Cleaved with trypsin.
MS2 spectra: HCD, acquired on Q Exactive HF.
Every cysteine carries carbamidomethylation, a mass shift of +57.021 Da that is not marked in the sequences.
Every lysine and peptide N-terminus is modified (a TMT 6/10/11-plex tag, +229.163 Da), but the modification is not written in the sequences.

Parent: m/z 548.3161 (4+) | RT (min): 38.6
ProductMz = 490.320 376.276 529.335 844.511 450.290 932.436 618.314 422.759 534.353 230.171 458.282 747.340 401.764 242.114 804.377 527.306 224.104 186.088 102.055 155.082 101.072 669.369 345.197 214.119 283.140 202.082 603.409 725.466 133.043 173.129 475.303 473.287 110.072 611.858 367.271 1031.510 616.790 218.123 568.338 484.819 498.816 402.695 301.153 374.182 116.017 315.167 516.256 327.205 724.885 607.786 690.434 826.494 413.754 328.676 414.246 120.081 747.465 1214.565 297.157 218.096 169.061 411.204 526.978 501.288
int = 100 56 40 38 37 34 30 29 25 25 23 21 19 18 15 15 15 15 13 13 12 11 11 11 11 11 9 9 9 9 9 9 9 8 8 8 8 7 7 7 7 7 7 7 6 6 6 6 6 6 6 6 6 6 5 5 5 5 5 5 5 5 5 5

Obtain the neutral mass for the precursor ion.
M = (m/z − 1.00728) × 4 = 2189.235 Da.

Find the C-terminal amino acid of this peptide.
The residue is lysine (K).

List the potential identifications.
WLPVQDSGTEDKK
Match probability: 99%

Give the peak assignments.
{"101.07": "Imm-Q", "102.06": "Imm-E", "230.17": "whole tag", "367.27": "y2++", "376.28": "y1", "529.34": "b2", "568.34": "y6++", "611.86": "y7++", "669.37": "y8++", "724.89": "y9-NH3++"}
Probably co-isolated: DICEGQVNSLPGSINK, 4+, precursor 548.05. Ions: b2 458.28, y2 490.32, b3 618.31, y4 690.43, b5 804.38, y6 844.51, b6 932.44, b7 1031.51